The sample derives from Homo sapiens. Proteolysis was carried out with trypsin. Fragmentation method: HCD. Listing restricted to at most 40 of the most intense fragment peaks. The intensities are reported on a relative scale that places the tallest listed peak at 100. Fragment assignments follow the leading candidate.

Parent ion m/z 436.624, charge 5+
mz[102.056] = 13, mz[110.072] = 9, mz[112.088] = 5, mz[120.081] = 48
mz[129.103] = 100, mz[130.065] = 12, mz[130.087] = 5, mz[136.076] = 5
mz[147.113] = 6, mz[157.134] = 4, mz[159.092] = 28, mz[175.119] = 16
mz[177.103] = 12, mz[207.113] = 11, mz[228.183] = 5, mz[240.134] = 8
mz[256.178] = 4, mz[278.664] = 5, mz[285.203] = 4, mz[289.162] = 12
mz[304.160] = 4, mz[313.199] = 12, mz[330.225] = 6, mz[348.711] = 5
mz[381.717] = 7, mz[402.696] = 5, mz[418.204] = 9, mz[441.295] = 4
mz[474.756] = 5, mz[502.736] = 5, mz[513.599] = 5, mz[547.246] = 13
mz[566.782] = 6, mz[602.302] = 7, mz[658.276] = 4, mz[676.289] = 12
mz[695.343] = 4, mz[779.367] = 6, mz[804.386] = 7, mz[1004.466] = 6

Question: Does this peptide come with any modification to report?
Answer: Nope.

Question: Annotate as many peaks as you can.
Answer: {"y1 +R": 175.12, "y2 +N": 289.16, "y3 +E": 418.20, "y4 +E": 547.25, "y5 +E": 676.29, "y6 +K": 804.39, "y6^2": 402.70, "y8 +AE": 1004.47, "y8^2": 502.74, "y9^2 +K": 566.78, "y10^2 +A": 602.30, "y11^2 +W": 695.34, "b2 +RV": 256.18, "b3 +G": 313.20, "b4 +K": 441.30, "b5^2 +D": 278.66, "y5-H2O": 658.28, "a2": 228.18, "a3": 285.20, "immonium E": 102.06, "immonium R-NH3": 112.09, "immonium F": 120.08, "immonium W": 159.09}

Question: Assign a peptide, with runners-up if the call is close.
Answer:
1. RVGKDSFWAKAEKEEENR | almost certain

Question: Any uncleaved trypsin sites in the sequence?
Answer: Missed after R1, K4, K10 and K13; count 4.

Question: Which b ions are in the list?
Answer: b2, b3, b4 and b5.